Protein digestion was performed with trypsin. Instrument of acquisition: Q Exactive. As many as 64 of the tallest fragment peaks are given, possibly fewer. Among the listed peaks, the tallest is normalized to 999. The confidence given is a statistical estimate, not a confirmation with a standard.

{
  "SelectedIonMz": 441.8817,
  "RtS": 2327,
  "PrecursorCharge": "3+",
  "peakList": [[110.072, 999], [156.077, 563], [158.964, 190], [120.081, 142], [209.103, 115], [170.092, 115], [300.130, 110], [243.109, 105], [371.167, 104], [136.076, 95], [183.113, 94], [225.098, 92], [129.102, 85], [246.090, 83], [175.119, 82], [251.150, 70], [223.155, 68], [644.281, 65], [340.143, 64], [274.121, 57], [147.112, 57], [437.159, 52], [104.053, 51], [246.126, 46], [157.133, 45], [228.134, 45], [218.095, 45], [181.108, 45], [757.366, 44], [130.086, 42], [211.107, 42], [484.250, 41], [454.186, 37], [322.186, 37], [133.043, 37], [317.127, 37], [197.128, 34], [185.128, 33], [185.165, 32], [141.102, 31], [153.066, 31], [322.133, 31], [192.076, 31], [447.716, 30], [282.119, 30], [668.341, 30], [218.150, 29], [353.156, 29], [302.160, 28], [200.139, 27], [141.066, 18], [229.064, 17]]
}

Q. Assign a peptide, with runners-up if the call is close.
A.
- INMAHLC(+57.02)IAGSH, firm, 99%

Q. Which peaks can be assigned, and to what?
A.
104.053  imm(M)
110.072  imm(H)
133.043  imm(C(cam))
156.077  y1
157.133  int IA-CO
181.108  int AH-CO
185.128  int IA
200.139  a2
209.103  int AH
211.107  b2-NH3
218.095  int NM-CO
223.155  int HL-CO
225.098  y2-H2O
228.134  b2
243.109  y2
246.090  int NM
246.126  int LC(+57.02)-CO
251.150  int HL
274.121  int LC(+57.02)
282.119  y3-H2O
300.130  y3
317.127  int NMA
322.186  int AHL
340.143  int MAH
353.156  y4-H2O
371.167  y4
447.716  y8(2+)
454.186  int NMAH
484.250  y5
644.281  y6
757.366  y7

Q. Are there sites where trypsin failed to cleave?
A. No site was missed.

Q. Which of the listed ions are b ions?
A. b2.

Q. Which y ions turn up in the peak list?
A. y1, y2, y3, y4, y5, y6, y7 and y8.